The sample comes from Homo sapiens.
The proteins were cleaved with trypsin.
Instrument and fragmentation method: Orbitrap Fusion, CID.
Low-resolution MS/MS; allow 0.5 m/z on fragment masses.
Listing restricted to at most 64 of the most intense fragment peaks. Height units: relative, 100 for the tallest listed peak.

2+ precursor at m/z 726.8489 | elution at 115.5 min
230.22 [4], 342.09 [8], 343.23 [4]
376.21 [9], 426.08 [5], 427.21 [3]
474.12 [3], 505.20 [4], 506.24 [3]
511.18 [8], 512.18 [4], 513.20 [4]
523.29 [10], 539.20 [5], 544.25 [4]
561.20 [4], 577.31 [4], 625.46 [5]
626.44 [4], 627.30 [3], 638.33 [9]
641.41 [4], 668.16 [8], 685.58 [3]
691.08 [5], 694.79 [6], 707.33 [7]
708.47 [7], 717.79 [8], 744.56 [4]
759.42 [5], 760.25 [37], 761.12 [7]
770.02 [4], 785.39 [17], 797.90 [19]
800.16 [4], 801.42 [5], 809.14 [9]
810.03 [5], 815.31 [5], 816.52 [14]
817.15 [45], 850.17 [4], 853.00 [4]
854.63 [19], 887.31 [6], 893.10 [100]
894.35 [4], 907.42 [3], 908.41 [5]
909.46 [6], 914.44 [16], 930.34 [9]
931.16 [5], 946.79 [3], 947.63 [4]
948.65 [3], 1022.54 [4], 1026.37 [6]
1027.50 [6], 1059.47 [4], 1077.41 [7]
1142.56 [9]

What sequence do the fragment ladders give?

Given a precursor m/z of 726.8489 and a charge of 2+, the neutral mass equals 1451.683 Da.

y fragments, read from the C-terminus, starting with one water and one proton (19.018):
y1 376.21: +357.19 = K(+229.16)
y2 523.29: +147.08 = F
y3 638.33: +115.04 = D
y4 785.39: +147.06 = F
y5 914.44: +129.05 = E
y6 1027.50: +113.06 = L/I
y7 1142.56: +115.06 = D
How far from the last y ion to MH+? 310.13 = a gap that could be F + Y, or M(+15.99) + Y

The b series goes from the N-terminus, and its starting value is a proton (1.007):
b(n) 426.08: +425.07 = an unassigned stretch
b(n) 539.20: +113.12 = L/I
b(n) 668.16: +128.96 = E
b(n) 815.31: +147.15 = F
b(n) 930.34: +115.03 = D
b(n) 1077.41: +147.07 = F
From the end of the b ladder to the whole peptide (MH+, less water): 357.27 = K(+229.16)

From these steps alone: <gap 310.13>DLEFDFK[TMT6plex]. L = Leu or Ile.

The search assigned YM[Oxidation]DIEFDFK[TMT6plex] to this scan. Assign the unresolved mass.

- YM[Oxidation]: calculated 310.099, observed 310.13
The whole peptide comes to 1451.685 Da, against 1451.683 measured.

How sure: almost certain
Peak assignments: 376.21 [y1]; 426.08 [b3]; 511.18 [a4]; 523.29 [y2]; 539.20 [b4]; 638.33 [y3]; 668.16 [b5]; 717.79 [precursor-H2O++]; 785.39 [y4]; 815.31 [b6]; 914.44 [y5]; 930.34 [b7]; 931.16 [b7 M+1]; 1027.50 [y6]; 1059.47 [b8-H2O]; 1077.41 [b8]; 1142.56 [y7]